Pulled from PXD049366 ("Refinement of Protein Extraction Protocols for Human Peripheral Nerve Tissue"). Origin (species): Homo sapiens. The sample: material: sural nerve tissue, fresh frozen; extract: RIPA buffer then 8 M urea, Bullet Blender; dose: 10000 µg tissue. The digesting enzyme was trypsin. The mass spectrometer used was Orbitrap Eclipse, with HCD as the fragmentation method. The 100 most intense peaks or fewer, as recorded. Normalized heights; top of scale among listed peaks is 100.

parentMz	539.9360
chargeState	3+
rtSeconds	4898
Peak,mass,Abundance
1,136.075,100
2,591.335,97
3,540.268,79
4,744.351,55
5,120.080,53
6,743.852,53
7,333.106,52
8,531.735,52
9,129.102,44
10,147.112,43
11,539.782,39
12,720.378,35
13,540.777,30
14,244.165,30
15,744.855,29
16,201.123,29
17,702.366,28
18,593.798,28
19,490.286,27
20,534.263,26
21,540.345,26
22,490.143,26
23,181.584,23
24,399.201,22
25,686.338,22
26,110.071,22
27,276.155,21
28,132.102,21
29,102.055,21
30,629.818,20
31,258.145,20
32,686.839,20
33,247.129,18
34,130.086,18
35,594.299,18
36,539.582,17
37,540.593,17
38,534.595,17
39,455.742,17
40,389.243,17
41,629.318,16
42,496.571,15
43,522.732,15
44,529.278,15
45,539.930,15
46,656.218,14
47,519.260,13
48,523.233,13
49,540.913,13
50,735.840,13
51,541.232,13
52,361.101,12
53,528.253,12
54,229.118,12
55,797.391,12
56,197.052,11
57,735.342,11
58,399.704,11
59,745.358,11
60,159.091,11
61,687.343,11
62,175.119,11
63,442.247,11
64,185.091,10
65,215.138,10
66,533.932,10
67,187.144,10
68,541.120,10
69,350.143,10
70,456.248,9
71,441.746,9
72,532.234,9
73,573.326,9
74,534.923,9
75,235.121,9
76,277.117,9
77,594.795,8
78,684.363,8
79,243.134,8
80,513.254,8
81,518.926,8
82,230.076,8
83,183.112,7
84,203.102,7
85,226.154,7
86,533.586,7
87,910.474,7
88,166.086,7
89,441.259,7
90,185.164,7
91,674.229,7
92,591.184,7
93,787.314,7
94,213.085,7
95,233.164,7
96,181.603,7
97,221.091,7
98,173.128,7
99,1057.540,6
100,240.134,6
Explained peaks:
- Y immonium, 136.075
- b(13)++ M+1, 744.351
- F immonium, 120.080
- b(13)++, 743.852
- b(13)++ M+2, 744.855
- b(10)++, 593.798
- p-NH3+++, 534.263
- b(7)++, 399.201
- b(12)++, 686.338
- H immonium, 110.071
- y(1), 132.102
- E immonium, 102.055
- b(11)++ M+1, 629.818
- b(12)++ M+1, 686.839
- y(2), 247.129
- b(10)++ M+1, 594.299
- p-NH3+++ M+1, 534.595
- b(8)++, 455.742
- b(11)++, 629.318
- b(9)++, 529.278
- b(13)-NH3++ M+1, 735.840
- y(2)-H2O, 229.118
- b(7), 797.391
- b(13)-NH3++, 735.342
- b(7)++ M+1, 399.704
- b(13)++ M+3, 745.358
- b(12)++ M+2, 687.343
- p-H2O+++, 533.932
- internal-PHD, 350.143
- b(8)++ M+1, 456.248
- b(10)++ M+2, 594.795
- b(8), 910.474
- b(2), 221.091
- b(9), 1057.540
Potential peptides:
- YGVKPHDIFEANDL, probability 99%
PTMs: none; Formula: C74H108N18O23; Calculated mass: 1616.7835 Da; Mass error: +1.7 ppm; Matched intensity: 38%; Backbone bonds with an ion: 8 of 13; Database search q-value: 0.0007; Protein: Calponin-1 (CNN1, P51911); Residues: 98-111; Precursor neutral mass: 1616.786 Da; Order not fixed by the main ion series: Y1-G2, V3-D7